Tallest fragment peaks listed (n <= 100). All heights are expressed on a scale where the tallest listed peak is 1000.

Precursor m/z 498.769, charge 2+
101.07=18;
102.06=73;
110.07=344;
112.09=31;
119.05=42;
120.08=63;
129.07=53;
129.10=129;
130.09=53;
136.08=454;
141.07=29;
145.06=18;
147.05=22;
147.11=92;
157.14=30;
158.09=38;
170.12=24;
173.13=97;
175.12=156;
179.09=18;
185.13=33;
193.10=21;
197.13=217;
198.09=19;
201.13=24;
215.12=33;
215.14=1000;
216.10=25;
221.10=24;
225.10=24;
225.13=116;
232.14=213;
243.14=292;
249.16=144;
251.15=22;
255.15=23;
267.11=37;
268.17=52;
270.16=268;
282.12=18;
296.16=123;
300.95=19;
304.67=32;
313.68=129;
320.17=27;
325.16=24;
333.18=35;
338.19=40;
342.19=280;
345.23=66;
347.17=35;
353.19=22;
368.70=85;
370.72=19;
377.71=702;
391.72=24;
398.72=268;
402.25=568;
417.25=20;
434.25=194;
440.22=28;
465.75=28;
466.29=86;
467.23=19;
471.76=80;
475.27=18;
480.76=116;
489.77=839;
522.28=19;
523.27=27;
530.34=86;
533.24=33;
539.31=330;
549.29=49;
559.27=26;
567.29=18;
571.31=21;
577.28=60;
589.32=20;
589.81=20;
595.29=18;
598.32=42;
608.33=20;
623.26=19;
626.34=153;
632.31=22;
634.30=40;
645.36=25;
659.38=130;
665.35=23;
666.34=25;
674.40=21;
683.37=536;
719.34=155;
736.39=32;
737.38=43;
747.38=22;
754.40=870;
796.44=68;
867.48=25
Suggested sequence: ELAGSHGIGR
Certainty: near certain
Modifications: none | Chemical formula: C41H69N15O14 | Theoretical neutral mass: 995.5148 Da | Share of listed intensity explained: 72% | Bond coverage: 9 of 9 | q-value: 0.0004 | Source protein: Argininosuccinate synthase (argG, A0A9Q3XSK1) | Protein's organism: Leuconostoc gasicomitatum | Precursor neutral mass: 995.523 Da | Order not fixed by the main ion series: none
Peaks accounted for:
m/z 101.07: internal AG-CO
m/z 102.06: a1
m/z 110.07: H immonium
m/z 112.09: R-NH3 immonium
m/z 129.07: internal AG
m/z 145.06: internal GS
m/z 157.14: internal LA-CO
m/z 158.09: y1-NH3
m/z 175.12: y1
m/z 185.13: internal LA
m/z 198.09: internal AGS-H2O
m/z 215.14: a2
m/z 216.10: internal AGS
m/z 225.10: internal SH
m/z 225.13: b2-H2O
m/z 232.14: y2
m/z 243.14: b2
m/z 270.16: y5++
m/z 282.12: internal GSH
m/z 296.16: b3-H2O
m/z 304.67: y6-H2O++
m/z 313.68: y6++
m/z 333.18: y7-H2O++
m/z 342.19: y7++
m/z 345.23: y3
m/z 353.19: b4-H2O
m/z 368.70: y8-H2O++
m/z 377.71: y8++
m/z 402.25: y4
m/z 434.25: y9++
m/z 440.22: b5-H2O
m/z 489.77: p-H2O++
m/z 522.28: y5-NH3
m/z 539.31: y5
m/z 567.29: a6
m/z 577.28: b6-H2O
m/z 595.29: b6
m/z 608.33: y6-H2O
m/z 626.34: y6
m/z 634.30: b7-H2O
m/z 665.35: y7-H2O
m/z 666.34: y7-NH3
m/z 683.37: y7
m/z 736.39: y8-H2O
m/z 737.38: y8-NH3
m/z 747.38: b8-H2O
m/z 754.40: y8
m/z 867.48: y9

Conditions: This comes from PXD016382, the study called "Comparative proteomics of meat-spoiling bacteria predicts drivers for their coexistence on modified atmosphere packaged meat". Experimental condition: material: bacterial cells; medium: meat simulation medium; time: exponential growth phase. Proteolysis was carried out with trypsin. Instrument: Q Exactive HF-X, HCD.